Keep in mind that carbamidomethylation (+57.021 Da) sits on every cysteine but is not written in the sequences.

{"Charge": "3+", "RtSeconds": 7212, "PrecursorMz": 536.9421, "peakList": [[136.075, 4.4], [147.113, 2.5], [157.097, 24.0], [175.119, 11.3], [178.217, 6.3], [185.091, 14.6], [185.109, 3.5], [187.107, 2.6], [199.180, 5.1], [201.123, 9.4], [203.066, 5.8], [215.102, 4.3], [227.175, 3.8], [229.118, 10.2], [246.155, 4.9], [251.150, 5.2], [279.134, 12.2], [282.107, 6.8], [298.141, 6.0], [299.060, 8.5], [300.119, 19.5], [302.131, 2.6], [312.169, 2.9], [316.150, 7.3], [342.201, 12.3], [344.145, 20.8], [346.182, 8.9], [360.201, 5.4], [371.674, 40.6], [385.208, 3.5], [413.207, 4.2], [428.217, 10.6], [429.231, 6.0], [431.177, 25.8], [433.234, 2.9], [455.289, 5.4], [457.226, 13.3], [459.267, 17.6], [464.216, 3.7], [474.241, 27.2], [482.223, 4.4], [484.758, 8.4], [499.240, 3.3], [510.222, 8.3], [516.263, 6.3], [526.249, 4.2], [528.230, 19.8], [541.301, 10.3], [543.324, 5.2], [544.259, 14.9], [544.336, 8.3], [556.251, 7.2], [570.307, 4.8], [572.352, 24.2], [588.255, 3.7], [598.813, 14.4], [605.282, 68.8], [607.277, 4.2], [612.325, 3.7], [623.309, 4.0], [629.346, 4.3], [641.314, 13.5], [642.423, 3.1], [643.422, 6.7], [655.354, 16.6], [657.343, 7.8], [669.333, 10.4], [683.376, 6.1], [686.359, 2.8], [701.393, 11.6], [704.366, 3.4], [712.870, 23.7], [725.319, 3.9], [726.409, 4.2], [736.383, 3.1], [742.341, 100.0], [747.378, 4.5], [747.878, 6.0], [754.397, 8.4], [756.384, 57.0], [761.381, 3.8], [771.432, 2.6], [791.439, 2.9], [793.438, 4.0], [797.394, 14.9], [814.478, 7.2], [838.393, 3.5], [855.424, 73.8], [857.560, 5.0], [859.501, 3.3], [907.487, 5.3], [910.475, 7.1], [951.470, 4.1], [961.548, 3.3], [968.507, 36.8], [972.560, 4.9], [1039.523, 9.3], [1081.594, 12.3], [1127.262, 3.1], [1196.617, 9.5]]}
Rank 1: PSDLDLLLHMNNAR
Chance of being right: 99%
Modifications: none | Molecular formula: C68H113N21O22S | Monoisotopic mass: 1607.8090 Da | Precursor error: -2.8 ppm | Explained intensity: 72% | Protein: Protein THEM6 (THEM6, Q8WUY1) | Residues: 56-69 | Organism: Homo sapiens | Precursor neutral mass: 1607.804 Da | Peptide ends: one end was not made by the enzyme
Fragment annotation: 157.097 (a2), 175.119 (y1), 185.091 (b2), 199.180 (int. LL-CO), 201.123 (int. DL-CO), 203.066 (int. SD), 227.175 (int. LL), 229.118 (int. DL), 246.155 (y2), 251.150 (int. LH), 282.107 (b3-H2O), 298.141 (int. SDL-H2O), 300.119 (b3), 316.150 (int. SDL), 342.201 (int. LDL), 344.145 (int. DLD), 360.201 (y3), 371.674 (y6²⁺), 385.208 (a4), 413.207 (b4), 428.217 (y7²⁺), 431.177 (int. SDLD), 455.289 (int. LDLL), 457.226 (int. DLDL), 474.241 (y4), 484.758 (y8²⁺), 510.222 (b5-H2O), 528.230 (b5), 541.301 (y9²⁺), 588.255 (y5-NH3), 598.813 (y10²⁺), 605.282 (y5), 623.309 (b6-H2O), 641.314 (b6), 655.354 (y11²⁺), 712.870 (y12²⁺), 725.319 (y6-NH3), 736.383 (b7-H2O), 742.341 (y6), 747.378 (y13-H2O²⁺), 747.878 (y13-NH3²⁺), 754.397 (b7), 756.384 (y13²⁺), 838.393 (y7-NH3), 855.424 (y7), 968.507 (y8), 1081.594 (y9), 1196.617 (y10)

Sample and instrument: Organism(s): Homo sapiens. Sample conditions: material: retinal pigment epithelium, organelle-enriched fraction; clinical group: early AMD (Minnesota Grading System stage 2). Peptides were generated by digestion with trypsin. The measurements were made on Orbitrap Fusion Lumos.